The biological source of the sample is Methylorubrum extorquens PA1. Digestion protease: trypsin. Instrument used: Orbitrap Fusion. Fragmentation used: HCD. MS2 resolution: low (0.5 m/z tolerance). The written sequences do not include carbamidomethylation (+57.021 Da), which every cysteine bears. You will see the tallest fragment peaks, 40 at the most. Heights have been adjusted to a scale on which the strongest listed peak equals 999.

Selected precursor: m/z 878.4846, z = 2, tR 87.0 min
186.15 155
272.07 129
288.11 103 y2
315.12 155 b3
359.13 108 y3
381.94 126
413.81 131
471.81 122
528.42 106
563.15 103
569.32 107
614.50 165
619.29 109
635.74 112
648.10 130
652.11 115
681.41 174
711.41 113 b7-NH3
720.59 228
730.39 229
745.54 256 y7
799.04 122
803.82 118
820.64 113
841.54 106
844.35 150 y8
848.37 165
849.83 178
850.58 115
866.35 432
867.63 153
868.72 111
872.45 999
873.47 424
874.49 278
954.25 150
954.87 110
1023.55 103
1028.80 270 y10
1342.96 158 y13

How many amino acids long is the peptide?
Number of residues: 17.

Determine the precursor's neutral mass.
1754.955 Da, where the mass equals 2 times (m/z − 1.00728).

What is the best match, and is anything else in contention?
AENVENAALVVVSTAIR (confidence 0.99)